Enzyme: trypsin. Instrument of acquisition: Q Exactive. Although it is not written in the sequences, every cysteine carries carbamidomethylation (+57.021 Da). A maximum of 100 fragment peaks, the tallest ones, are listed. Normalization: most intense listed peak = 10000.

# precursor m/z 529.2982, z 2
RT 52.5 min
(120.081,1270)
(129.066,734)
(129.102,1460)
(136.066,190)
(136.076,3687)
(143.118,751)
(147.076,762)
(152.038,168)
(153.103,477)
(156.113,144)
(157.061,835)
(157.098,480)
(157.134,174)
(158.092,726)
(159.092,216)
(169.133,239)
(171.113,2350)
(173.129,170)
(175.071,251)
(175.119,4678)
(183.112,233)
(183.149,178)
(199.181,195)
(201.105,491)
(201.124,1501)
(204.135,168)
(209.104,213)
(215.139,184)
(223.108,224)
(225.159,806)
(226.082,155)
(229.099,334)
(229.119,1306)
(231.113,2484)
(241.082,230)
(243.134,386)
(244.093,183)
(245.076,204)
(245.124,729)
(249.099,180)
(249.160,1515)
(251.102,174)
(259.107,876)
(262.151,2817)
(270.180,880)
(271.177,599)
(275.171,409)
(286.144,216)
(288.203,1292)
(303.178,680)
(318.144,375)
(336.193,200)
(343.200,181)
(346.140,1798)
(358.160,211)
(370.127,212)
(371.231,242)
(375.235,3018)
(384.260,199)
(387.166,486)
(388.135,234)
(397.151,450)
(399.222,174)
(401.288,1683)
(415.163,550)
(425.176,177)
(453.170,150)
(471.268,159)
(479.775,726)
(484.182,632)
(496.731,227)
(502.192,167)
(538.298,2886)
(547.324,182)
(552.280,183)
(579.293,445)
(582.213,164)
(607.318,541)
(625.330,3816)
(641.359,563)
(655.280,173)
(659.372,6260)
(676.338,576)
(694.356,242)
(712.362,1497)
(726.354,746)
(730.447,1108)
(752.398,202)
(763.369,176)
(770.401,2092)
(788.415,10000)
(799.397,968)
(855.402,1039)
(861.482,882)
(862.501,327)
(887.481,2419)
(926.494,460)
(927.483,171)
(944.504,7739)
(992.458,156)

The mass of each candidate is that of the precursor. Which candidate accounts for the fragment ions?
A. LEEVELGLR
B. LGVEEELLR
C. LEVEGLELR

B. How many b and y ions does each candidate match? 5 for A, 11 for B and 6 for C.

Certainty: 99%
Ion assignments: 129.102 internal GV-CO | 143.118 a(2) | 153.103 b(2)-H2O | 157.098 internal GV | 158.092 y(1)-NH3 | 159.092 y(1)-NH3 isotope | 171.113 b(2) | 175.119 y(1) | 201.124 internal VE-CO | 215.139 internal EL-CO | 229.119 internal VE | 243.134 internal EL | 270.180 b(3) | 271.177 y(2)-NH3 | 286.144 internal GVE | 288.203 y(2) | 358.160 internal VEE | 370.127 internal EEE-H2O | 371.231 a(4) | 384.260 y(3)-NH3 | 388.135 internal EEE | 399.222 b(4) | 401.288 y(3) | 641.359 y(5)-H2O | 659.372 y(5) | 770.401 b(7) | 788.415 y(6) | 887.481 y(7) | 926.494 y(8)-H2O | 927.483 y(8)-NH3 | 944.504 y(8)